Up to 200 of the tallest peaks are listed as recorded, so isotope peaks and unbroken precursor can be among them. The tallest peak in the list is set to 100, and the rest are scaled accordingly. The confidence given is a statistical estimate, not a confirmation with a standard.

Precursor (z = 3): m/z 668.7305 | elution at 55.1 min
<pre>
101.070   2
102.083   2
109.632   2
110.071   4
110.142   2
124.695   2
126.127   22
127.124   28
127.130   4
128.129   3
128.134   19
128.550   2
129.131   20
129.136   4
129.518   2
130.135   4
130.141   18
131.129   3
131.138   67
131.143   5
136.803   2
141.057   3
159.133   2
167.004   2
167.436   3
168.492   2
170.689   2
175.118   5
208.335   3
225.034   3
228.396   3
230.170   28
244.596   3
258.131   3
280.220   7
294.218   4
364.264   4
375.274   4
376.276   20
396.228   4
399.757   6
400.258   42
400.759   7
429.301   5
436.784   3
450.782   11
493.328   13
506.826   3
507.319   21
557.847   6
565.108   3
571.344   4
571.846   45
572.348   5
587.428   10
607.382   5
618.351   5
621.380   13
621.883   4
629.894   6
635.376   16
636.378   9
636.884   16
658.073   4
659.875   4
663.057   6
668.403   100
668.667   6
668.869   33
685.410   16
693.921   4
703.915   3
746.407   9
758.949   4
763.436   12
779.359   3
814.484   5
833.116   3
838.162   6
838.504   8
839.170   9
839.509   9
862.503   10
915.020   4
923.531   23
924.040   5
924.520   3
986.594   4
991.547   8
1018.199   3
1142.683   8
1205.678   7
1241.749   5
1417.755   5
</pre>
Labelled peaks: y1 (376.28), y2 (507.32), y3 (635.38), y4 (763.44), y5 (862.50), y6 (991.55), y8 (1205.68), y10 (1417.76), b1 (587.43), b1++ (294.22), b3++ (400.26), b4++ (450.78), b6 (1142.68), b6++ (571.85), b7 (1241.75), b7++ (621.38), b8++ (685.41), y3-NH3 (618.35), y4-NH3 (746.41), precursor-NH3+++ (663.06), imm(Q) (101.07), whole tag (230.17), tag reporter (126.13), tag reporter (127.12), tag reporter (127.13), tag reporter (128.13), tag reporter (128.13), tag reporter (129.13), tag reporter (129.14), tag reporter (130.14), tag reporter (130.14), tag reporter (131.14), tag reporter (131.14), b3++ iso1 (400.76), b6++ iso1 (572.35), b7++ iso1 (621.88), y3 iso1 (636.38)
Peptide matches:
#1 [+229.1629]-K[+229.1629]PDTIEVQQMK[+229.1629] [0.99]
PTMs: a TMT 6/10/11-plex tag on the N-terminus, a TMT 6/10/11-plex tag on K1 and a TMT 6/10/11-plex tag on K11; Calculated monoisotopic mass: 2003.1694 Da; Share of listed intensity explained: 57%; Cleavages seen: 9 of 10; Neutral mass: 2003.170 Da; Residues the ladder does not order: P2-D3

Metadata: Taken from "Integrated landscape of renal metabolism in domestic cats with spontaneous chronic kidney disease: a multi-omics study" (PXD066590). Sample: Felis catus. Conditions of this sample: material: kidney cortex. Cleaved with trypsin. Spectrometer: Orbitrap Fusion Lumos.